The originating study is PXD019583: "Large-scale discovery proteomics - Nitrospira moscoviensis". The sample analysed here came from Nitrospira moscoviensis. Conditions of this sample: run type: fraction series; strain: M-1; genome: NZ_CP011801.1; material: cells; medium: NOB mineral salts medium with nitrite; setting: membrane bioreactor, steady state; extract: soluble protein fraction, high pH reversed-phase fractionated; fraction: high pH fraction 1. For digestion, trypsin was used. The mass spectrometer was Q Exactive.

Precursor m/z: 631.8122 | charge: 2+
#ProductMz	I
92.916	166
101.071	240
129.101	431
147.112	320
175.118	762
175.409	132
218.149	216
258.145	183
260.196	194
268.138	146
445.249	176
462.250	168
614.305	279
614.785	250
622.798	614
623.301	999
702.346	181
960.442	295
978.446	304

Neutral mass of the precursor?
1261.610 Da, calculated as (m/z − 1.00728) × 2.

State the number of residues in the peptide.
10 amino acid residues.

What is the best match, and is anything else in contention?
{"QRFEEQAAQR": "99%"}

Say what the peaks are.
a1+ (101.07), y1+ (175.12), b2-NH3+ (268.14), y4+ (445.25), p-H2O++ (622.80), p-NH3++ (623.30), y6+ (702.35), b8+ (960.44), y8+ (978.45)

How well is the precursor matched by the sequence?
m/z calculated: 631.8154. Resulting error: -5.1 ppm.

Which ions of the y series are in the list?
y1, y4, y6 and y8.